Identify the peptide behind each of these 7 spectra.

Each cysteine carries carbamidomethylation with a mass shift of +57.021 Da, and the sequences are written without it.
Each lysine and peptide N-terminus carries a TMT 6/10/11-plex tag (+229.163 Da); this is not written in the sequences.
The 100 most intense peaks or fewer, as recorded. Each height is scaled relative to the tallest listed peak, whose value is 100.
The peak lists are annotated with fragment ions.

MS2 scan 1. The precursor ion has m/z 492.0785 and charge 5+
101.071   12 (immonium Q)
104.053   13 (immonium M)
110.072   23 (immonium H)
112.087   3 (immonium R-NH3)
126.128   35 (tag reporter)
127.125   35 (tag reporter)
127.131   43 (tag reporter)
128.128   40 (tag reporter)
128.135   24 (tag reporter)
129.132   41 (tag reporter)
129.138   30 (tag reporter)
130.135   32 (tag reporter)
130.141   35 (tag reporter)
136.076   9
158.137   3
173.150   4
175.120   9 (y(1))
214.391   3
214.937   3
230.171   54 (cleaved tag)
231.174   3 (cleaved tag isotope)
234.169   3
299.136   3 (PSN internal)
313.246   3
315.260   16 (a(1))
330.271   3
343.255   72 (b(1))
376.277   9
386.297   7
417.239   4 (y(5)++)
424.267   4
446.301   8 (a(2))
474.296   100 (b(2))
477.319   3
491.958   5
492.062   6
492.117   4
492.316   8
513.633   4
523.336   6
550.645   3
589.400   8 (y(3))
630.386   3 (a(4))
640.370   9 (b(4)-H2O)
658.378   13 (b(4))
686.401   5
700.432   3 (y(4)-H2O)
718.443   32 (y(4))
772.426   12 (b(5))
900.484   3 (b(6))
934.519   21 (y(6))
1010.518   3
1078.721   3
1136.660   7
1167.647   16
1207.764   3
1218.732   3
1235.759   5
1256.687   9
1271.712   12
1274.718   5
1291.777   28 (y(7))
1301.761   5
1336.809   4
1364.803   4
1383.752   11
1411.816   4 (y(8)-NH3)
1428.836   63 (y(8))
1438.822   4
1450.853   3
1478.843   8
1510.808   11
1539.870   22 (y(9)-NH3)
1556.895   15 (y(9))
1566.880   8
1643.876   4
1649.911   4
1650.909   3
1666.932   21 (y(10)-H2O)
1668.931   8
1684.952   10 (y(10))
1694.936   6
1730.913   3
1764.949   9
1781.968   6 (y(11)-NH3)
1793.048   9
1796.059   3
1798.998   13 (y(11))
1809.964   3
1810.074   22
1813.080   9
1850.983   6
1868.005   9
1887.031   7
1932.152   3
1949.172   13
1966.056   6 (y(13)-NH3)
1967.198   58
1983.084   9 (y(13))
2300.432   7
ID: LMPSNQQHKTDEKGR, 0.99
Modifications: only the fixed ones | Elemental formula: C96[13C]12H181N28[15N]3O31S | Mass error: -0.5 ppm | Share of listed intensity explained: 70% | Neutral mass: 2455.356 Da

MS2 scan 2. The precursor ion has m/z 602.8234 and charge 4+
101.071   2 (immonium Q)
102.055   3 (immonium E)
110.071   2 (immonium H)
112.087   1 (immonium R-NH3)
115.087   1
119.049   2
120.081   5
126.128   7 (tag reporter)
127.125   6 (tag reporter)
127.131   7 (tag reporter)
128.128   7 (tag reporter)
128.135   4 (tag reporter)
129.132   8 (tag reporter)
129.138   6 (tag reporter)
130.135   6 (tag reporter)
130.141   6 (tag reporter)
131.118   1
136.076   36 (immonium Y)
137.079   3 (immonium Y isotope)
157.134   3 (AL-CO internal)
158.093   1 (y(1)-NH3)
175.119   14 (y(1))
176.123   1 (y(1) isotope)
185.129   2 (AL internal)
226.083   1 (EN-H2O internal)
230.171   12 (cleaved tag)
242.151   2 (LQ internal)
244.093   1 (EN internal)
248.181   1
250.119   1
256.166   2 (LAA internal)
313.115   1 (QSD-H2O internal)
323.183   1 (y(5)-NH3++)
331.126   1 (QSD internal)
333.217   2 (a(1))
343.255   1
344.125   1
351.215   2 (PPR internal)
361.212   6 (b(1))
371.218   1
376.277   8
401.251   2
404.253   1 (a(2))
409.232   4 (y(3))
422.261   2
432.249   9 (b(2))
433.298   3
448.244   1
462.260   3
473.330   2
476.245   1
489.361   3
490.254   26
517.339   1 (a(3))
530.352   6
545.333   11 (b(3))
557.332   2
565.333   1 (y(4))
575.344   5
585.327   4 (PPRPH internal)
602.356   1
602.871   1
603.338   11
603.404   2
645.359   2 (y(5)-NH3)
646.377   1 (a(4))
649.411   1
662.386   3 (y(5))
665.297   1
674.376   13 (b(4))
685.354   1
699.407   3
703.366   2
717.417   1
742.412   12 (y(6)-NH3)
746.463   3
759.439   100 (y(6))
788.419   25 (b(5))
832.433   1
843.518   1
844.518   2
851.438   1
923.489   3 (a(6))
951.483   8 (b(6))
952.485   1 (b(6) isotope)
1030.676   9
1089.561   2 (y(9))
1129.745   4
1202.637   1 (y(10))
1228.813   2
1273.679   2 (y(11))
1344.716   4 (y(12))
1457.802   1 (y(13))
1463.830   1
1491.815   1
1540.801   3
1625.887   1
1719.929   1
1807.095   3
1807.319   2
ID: MALENYLAALQSDPPRPHR, 0.99
Modifications: only the fixed ones | Elemental formula: C103[13C]4H171N30[15N]O30S | Mass error: +0.5 ppm | Share of listed intensity explained: 72% | Neutral mass: 2407.264 Da

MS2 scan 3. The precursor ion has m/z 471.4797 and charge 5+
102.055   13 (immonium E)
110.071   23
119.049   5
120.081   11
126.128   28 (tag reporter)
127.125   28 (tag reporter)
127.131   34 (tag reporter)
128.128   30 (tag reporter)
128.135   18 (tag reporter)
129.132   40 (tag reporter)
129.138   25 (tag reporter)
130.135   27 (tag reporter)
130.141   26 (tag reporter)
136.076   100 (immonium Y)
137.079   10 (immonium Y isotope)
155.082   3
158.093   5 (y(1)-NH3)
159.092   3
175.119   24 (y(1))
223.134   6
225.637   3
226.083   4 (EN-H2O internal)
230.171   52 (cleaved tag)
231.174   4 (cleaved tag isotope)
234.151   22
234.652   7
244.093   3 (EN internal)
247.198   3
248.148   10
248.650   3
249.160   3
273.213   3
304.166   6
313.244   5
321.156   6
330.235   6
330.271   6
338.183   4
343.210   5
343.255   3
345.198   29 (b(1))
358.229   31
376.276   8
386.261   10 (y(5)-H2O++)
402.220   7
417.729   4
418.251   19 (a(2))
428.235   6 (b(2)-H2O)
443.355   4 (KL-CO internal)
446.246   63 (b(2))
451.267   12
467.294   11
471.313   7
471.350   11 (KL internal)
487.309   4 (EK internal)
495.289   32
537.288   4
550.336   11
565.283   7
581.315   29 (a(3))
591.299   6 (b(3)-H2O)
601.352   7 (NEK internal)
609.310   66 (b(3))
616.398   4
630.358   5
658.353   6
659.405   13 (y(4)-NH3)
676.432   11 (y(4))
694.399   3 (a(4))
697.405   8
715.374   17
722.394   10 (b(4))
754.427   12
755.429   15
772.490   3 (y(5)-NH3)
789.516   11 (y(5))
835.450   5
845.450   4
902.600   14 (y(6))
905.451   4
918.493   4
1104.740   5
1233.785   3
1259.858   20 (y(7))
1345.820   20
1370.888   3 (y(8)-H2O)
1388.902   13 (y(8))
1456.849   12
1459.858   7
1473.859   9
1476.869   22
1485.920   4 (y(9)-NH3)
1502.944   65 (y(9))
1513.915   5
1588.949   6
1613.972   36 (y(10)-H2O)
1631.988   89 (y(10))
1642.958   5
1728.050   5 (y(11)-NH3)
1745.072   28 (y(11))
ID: DTYIENEKLISGKR, 0.99
Modifications: only the fixed ones | Elemental formula: C96[13C]12H180N23[15N]3O31 | Mass error: -0.0 ppm | Share of listed intensity explained: 70% | Neutral mass: 2352.362 Da

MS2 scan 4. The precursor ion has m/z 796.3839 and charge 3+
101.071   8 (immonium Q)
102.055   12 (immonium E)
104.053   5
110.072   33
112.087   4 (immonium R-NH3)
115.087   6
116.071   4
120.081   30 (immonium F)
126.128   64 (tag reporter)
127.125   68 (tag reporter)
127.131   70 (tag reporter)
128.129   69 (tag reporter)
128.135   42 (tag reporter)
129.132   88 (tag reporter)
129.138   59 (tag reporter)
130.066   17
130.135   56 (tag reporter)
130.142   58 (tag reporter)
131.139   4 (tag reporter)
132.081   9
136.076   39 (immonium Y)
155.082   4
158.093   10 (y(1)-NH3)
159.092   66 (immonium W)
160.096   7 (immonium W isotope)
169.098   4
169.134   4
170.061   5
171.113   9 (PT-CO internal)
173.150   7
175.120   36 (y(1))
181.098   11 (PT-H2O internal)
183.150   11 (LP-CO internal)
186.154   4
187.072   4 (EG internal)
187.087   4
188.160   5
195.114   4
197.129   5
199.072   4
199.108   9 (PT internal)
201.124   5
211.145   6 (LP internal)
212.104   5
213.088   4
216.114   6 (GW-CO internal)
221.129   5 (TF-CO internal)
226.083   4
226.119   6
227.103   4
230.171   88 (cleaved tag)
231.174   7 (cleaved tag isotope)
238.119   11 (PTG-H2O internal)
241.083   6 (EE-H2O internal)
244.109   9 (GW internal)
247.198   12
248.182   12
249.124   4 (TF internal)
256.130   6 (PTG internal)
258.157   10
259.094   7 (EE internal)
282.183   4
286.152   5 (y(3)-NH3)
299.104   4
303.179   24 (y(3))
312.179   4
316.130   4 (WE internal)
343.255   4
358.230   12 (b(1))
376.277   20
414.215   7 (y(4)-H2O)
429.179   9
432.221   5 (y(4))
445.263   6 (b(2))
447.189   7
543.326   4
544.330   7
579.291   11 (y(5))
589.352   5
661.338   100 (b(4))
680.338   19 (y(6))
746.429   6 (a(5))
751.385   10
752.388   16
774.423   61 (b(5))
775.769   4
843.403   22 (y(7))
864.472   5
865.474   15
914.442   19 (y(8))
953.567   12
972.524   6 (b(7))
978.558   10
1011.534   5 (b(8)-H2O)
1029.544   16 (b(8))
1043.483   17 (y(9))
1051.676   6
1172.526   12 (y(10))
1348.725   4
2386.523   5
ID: QSTDLPTGWEEAYTFEGAR, 0.99
Modifications: only the fixed ones | Elemental formula: C103[13C]4H156N25[15N]O36 | Mass error: +0.8 ppm | Share of listed intensity explained: 80% | Neutral mass: 2386.130 Da

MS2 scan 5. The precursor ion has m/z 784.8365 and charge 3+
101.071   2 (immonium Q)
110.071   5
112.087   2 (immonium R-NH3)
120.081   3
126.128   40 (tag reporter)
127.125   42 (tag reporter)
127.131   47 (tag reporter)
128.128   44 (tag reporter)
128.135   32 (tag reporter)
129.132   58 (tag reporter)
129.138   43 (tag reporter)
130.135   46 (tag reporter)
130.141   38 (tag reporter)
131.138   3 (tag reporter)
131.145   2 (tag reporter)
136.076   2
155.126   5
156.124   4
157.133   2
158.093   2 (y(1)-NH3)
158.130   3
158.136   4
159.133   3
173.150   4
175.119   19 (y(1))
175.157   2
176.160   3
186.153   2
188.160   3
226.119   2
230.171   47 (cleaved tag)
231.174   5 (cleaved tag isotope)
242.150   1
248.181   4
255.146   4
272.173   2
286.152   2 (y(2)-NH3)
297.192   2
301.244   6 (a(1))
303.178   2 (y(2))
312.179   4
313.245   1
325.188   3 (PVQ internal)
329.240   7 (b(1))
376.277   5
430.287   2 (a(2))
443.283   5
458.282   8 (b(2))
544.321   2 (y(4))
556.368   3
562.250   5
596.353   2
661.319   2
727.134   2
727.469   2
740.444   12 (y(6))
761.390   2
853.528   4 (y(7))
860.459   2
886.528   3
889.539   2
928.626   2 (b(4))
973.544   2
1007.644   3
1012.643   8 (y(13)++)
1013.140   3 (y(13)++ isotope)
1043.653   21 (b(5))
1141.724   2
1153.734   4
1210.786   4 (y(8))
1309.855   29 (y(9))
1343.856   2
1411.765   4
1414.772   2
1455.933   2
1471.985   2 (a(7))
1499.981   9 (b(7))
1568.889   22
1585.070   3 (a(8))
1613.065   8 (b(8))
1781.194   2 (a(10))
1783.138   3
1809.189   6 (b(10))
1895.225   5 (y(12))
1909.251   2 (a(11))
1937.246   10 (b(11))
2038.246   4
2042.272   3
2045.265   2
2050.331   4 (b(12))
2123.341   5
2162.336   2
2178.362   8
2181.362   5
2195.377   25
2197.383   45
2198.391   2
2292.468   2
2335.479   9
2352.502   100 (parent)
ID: VEIKDVKLPVQLQR, 0.99
Modifications: only the fixed ones | Elemental formula: C99[13C]12H193N24[15N]3O27 | Mass error: +0.2 ppm | Share of listed intensity explained: 74% | Neutral mass: 2351.488 Da

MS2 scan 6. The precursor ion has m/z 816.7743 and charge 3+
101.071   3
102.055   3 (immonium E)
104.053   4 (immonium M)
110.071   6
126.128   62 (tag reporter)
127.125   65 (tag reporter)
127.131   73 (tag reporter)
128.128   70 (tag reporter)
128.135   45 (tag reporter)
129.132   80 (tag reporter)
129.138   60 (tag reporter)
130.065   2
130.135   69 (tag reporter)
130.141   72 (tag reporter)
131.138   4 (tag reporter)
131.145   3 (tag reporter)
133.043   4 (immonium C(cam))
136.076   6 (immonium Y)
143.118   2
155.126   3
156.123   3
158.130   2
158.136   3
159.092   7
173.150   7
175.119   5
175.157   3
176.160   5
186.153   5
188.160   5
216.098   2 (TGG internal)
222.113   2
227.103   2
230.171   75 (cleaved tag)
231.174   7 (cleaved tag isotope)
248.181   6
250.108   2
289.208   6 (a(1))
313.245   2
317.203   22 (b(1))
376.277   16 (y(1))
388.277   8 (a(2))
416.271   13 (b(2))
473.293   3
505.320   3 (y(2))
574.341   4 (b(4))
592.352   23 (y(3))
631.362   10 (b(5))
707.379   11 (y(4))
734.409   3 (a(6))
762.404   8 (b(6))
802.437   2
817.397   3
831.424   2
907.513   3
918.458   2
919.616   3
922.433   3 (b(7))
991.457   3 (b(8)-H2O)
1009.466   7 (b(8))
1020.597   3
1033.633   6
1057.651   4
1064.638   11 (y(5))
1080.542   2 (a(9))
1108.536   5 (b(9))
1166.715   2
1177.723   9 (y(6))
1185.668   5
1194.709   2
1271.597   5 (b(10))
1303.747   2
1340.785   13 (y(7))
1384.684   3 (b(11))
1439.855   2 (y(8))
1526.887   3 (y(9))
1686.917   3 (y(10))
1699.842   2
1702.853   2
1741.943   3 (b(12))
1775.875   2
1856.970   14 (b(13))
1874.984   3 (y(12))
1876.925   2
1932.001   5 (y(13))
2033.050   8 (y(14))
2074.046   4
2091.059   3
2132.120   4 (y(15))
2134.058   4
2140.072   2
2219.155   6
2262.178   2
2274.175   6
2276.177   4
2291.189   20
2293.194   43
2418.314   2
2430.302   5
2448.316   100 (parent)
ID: SVTGGMCSVYLKDSEK, 0.99
Modifications: only the fixed ones | Elemental formula: C97[13C]12H181N22[15N]3O33S2 | Mass error: +0.1 ppm | Share of listed intensity explained: 82% | Neutral mass: 2447.301 Da

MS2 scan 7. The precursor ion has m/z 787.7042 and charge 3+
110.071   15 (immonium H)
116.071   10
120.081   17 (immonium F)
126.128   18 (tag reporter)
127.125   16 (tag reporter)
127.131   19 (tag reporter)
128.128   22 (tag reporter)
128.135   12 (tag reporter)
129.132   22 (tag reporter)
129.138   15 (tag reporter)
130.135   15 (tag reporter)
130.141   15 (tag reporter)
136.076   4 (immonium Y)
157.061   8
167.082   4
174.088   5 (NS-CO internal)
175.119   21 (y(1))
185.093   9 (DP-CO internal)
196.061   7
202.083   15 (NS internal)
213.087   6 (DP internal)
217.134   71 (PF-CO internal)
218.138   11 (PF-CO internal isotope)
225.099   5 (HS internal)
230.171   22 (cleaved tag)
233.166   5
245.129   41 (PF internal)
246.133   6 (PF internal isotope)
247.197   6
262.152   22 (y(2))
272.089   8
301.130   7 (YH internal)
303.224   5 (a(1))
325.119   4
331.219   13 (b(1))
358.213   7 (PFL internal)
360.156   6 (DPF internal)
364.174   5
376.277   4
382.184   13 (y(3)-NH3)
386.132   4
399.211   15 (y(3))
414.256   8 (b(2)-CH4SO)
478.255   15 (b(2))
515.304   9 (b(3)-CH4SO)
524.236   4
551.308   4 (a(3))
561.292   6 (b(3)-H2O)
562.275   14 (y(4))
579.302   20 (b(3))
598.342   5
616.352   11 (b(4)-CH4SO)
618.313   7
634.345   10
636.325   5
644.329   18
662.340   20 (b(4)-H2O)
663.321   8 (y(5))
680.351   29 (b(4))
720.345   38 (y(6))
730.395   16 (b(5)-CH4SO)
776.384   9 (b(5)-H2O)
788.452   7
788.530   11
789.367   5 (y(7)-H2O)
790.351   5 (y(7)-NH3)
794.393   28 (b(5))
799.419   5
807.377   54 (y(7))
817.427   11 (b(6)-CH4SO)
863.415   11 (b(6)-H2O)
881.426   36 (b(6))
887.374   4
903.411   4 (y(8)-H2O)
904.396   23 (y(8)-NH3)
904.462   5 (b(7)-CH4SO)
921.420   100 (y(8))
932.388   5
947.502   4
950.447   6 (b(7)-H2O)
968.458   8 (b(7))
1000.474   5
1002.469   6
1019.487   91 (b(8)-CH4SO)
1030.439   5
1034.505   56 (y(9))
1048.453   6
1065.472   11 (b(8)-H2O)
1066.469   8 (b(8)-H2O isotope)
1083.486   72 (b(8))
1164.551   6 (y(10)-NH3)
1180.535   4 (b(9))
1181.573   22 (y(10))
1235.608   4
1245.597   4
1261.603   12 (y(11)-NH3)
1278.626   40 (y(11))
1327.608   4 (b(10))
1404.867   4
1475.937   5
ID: TM[Oxidation]TTNSSDPFLNSGTYHSR, 0.99
Modifications: oxidation on M2 | Elemental formula: C96[13C]4H154N27[15N]O36S | Mass error: +0.1 ppm | Share of listed intensity explained: 87% | Neutral mass: 2360.091 Da

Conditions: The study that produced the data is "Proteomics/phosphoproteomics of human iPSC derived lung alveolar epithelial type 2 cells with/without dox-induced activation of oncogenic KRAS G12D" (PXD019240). Material from Homo sapiens was analysed. The digesting enzyme was trypsin. Note that the instrument was Q Exactive HF-X. Peaks come from MaxQuant's processed lists, in which most multiply charged fragments are given as 1+.